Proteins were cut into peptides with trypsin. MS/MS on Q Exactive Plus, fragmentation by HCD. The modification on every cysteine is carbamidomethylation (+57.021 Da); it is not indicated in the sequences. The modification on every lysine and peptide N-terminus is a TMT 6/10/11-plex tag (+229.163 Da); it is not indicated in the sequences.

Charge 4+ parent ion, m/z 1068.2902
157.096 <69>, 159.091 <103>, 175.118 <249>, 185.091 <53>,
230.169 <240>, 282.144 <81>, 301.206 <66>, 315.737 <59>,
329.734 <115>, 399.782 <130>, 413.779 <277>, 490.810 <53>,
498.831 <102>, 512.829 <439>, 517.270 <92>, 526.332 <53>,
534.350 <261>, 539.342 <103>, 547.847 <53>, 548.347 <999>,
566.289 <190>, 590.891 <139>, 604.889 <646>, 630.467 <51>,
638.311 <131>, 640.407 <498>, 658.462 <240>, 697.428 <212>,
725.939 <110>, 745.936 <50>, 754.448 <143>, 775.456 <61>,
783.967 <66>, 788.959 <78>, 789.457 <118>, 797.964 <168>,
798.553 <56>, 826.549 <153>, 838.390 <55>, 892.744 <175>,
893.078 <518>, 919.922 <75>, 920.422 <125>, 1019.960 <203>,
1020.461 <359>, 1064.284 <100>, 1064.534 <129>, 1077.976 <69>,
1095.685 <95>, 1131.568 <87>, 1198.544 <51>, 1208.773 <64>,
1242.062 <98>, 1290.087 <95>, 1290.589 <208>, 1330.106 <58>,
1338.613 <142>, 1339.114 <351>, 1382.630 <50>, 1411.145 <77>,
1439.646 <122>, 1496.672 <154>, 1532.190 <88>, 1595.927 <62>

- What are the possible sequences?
  AKPAPTALANGGSPPSLQDAEWYWGDISREEVNER [0.99]

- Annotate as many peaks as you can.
  int(SP-28) = 157.096; immonium W = 159.091; y1 = 175.118; int(SP) = 185.091; cleaved tag = 230.169; int(SPP) = 282.144; b1 = 301.206; b2(2+) = 329.734; b4(2+) = 413.779; b6(2+) = 512.829; y4 = 517.270; b7-18(2+) = 539.342; b7(2+) = 548.347; y9(2+) = 566.289; b8(2+) = 604.889; a2 = 630.467; int(PPSLQD) = 638.311; b9(2+) = 640.407; b2 = 658.462; b10(2+) = 697.428; b11(2+) = 725.939; b12-17(2+) = 745.936; b12(2+) = 754.448; b13-18(2+) = 788.959; b13-17(2+) = 789.457; b13(2+) = 797.964; a4 = 798.553; b4 = 826.549; y22(3+) = 892.744; y22(3+)+i = 893.078; y14(2+) = 919.922; y14(2+)+i = 920.422; y16(2+) = 1019.960; y16(2+)+i = 1020.461; b7 = 1095.685; y9 = 1131.568; b8 = 1208.773; y21(2+) = 1290.087; y21(2+)+i = 1290.589; y22-17(2+) = 1330.106; y22(2+) = 1338.613; y22(2+)+i = 1339.114